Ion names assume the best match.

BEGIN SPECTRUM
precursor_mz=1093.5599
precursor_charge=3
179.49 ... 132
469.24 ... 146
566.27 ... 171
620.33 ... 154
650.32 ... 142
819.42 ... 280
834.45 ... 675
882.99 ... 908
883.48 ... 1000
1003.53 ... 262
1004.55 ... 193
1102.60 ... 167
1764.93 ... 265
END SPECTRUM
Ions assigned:
| m/z | ion |
|---|---|
| 882.99 | y17^2+ |
| 834.45 | y16^2+ |
| 819.42 | y8 |
| 1764.93 | y17 |
| 1003.53 | y10 |
| 1102.60 | y11 |
| 620.33 | y6 |
| 469.24 | b6-H2O |
| 650.32 | b7 |
Best match: SAASVAYISFGTVMEPPPEELVAIAQGLESSK
Confidence: about even, 60%
Not ruled out: none in contention
Observed mass: 3277.658 Da

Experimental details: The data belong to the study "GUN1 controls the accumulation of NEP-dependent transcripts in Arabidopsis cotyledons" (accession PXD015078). The material is from Arabidopsis thaliana. Conditions of this sample: strain: Col-0; genotype: wild type; material: seedlings (cotyledons); treatment: lincomycin; time: 6 days after sowing; extract: soluble protein fraction. Digestion of the proteins employed trypsin. Note that the instrument was Q Exactive.